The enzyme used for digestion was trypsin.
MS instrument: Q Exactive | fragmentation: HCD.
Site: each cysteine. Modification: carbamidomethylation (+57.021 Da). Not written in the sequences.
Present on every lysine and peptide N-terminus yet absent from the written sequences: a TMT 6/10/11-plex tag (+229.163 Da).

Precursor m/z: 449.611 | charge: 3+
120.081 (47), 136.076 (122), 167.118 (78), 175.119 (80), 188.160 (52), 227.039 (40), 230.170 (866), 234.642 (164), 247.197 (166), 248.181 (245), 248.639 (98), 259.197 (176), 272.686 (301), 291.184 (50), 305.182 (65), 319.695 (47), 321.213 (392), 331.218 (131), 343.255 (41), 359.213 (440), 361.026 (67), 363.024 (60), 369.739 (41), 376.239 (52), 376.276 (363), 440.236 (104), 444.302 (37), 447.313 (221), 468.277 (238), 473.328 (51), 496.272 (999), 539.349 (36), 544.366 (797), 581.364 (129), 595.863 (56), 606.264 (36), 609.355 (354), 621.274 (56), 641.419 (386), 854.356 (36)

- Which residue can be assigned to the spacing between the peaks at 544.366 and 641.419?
  Subtraction gives 97.053, which matches the residue mass of proline (P) (97.053).

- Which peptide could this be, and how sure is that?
  EHLPPPAK
Chance of being right: 0.99

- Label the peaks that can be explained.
  496.272 is b2+, 230.170 is cleaved tag, 544.366 is y3+, 359.213 is b1+, 321.213 is y4++, 641.419 is y4+, 376.276 is y1+, 609.355 is b3+, 272.686 is y3++, 468.277 is a2+, 447.313 is y2+, 331.218 is a1+, 581.364 is a3+, 248.639 is b2++, 305.182 is b3++, 369.739 is y5++